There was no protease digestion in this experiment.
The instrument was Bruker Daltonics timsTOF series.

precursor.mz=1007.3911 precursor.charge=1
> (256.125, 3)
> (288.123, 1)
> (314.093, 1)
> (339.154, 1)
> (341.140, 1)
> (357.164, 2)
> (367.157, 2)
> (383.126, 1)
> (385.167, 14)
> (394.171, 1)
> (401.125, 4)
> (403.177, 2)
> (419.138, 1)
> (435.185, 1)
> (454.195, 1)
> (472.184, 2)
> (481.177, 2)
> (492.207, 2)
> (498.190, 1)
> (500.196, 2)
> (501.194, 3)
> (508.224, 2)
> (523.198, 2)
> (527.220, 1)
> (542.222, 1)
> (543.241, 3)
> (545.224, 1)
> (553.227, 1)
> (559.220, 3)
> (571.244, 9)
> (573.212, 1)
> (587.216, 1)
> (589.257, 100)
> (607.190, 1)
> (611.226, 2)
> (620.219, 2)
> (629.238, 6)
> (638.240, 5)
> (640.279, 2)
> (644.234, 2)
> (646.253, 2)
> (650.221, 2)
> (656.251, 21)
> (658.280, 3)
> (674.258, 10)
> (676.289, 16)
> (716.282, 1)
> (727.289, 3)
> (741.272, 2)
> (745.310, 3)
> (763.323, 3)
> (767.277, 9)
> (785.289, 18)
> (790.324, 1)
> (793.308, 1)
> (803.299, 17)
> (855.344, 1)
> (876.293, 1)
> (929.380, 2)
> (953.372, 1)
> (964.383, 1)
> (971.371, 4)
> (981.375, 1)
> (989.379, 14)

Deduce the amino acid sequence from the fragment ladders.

The precursor is at m/z 1007.3911, its charge is 1+, and its neutral mass is 1006.384 Da.

Series: y; read from: C-terminus; start: water plus a proton (19.018):
y(n) 435.185: +416.167 = a stretch that the mass alone does not identify
y(n) 492.207: +57.022 = G
y(n) 589.257: +97.050 = P
y(n) 676.289: +87.032 = S
y(n) 763.323: +87.034 = S
Gap between the last y ion and the whole peptide (MH+): 244.07 = tentatively D + E, order unknown

The b-ion series, read from the N-terminus, with a start of 1.007 (one proton):
b(n) 419.138: +418.131 = a stretch that the mass alone does not identify
b(n) 573.212: +154.074 = tentatively G + P, order unknown
b(n) 674.258: +101.046 = T
b(n) 803.299: +129.041 = E
Step from the final b ion to the whole peptide (MH+ - H2O): 186.08 = W

Result: [gap 244.07]SSPGTEW, incomplete where a mass is shown.

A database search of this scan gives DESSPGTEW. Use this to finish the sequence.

DE accounts for the 244.07 gap (calc. 244.070).
Total: 1006.388 Da calculated, 1006.384 Da from the precursor.

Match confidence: secure
Fragment matches: 589.26 = y(5), 656.25 = b(7)-H2O, 785.29 = b(8)-H2O, 803.30 = b(8), 676.29 = y(6), 989.38 = precursor-H2O, 385.17 = internal PGTE, 674.26 = b(7), 571.24 = y(5)-H2O, 401.13 = b(4)-H2O, 745.31 = y(7)-H2O, 256.13 = internal PGT, 763.32 = y(7), 658.28 = y(6)-H2O, 492.21 = y(4), 545.22 = a(6), 419.14 = b(4), 573.21 = b(6), 435.19 = y(3)